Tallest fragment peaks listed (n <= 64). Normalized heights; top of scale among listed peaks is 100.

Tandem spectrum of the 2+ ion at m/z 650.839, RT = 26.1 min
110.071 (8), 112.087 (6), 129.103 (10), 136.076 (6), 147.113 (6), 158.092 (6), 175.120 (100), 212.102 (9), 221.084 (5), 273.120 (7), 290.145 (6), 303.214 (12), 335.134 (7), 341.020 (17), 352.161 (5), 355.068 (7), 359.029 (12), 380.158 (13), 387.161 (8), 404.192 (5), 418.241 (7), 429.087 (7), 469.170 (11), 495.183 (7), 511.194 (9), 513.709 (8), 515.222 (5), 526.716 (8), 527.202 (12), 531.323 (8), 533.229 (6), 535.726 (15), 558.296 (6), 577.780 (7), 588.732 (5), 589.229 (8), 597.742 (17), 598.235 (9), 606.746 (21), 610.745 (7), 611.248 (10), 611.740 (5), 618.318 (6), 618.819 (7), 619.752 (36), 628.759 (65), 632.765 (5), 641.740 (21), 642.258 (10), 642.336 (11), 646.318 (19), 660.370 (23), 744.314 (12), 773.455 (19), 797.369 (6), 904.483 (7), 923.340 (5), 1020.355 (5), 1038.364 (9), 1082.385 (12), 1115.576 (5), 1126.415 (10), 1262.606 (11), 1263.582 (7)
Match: QGPNMLEIDRK
Conf.: high, 99%
Calculated mass: 1299.6605 Da
Explained intensity: 20%
Bond coverage: 8 of 10
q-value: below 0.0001
Source protein: Large ribosomal subunit protein mL38 (MRPL35, Q06678)
Location: 303-313
Taxon: Saccharomyces cerevisiae
Observed mass: 1299.663 Da
Peak assignments: 112.087 is imm R-NH3, 129.103 is y1-H2O, 147.113 is y1, 158.092 is a2, 303.214 is y2, 380.158 is b4-NH3, 418.241 is y3, 511.194 is b5-NH3, 531.323 is y4, 558.296 is y9^2+, 577.780 is b10^2+, 642.336 is prec-NH3^2+, 660.370 is y5, 773.455 is y6, 904.483 is y7, 1115.576 is y9

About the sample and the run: Organism(s): Saccharomyces cerevisiae. Conditions of this sample: material: mitochondria; genotype: wild type; method: Orbitrap Exploris 480, DDA positive mode. Digestion was done with trypsin. Spectra were acquired by HCD fragmentation.